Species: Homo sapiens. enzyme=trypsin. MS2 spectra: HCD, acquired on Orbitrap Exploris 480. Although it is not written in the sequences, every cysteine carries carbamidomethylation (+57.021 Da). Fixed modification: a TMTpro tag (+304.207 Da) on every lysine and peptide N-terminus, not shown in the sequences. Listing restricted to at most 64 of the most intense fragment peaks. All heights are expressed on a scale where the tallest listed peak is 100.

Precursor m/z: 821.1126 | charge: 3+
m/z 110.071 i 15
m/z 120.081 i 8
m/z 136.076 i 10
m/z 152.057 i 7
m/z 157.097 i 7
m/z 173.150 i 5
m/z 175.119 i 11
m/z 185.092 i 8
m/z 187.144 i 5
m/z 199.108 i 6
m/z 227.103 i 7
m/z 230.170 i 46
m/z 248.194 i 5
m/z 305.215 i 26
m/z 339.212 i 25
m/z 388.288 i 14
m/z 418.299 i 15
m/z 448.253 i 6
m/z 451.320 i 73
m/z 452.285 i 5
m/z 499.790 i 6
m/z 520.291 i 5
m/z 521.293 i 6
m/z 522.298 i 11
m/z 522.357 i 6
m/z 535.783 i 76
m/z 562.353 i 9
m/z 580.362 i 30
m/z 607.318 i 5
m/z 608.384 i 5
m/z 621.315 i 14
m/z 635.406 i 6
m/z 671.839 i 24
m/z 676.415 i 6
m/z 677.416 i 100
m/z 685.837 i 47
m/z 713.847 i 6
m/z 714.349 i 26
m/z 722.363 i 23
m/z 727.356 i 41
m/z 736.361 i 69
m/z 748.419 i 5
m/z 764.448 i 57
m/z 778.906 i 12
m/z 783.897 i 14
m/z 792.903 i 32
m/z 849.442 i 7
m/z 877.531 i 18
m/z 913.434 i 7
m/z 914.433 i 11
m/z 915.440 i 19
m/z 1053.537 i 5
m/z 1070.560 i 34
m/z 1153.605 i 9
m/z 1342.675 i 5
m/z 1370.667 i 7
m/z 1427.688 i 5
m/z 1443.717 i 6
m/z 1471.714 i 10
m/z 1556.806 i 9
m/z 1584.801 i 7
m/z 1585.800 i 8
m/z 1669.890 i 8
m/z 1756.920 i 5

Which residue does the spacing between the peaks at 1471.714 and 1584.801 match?
Spacing 113.087 -> leucine or isoleucine (L/I), residue mass 113.084.

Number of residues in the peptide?
The peptide has 16 residues.

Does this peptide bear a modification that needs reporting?
None.

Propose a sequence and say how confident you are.
1. FRSPYDGNETLLSPEK, very strong, 99%

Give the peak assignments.
y1	451.32
y2	580.36
y3	677.42
y3^2	339.21
y4	764.45
y5	877.53
b1	452.29
b2	608.38
b6	1070.56
b6^2	535.78
b8^2	621.32
b9	1370.67
b9^2	685.84
b10	1471.71
b10^2	736.36
b11	1584.80
b11^2	792.90
b12^2	849.44
y2-H2O	562.35
b6-NH3	1053.54
b10-H2O^2	727.36
b11-H2O^2	783.90
a9	1342.68
a10	1443.72
a11	1556.81
int(SP-CO)	157.10
int(SP)	185.09
int(PE-CO)	199.11
int(PE)	227.10
imm(F)	120.08
imm(Y)	136.08
cleaved tag	305.22
b11 isotope	1585.80

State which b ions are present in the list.
b1, b2, b6, b8, b9, b10, b11 and b12.

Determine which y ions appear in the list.
y1, y2, y3, y4 and y5.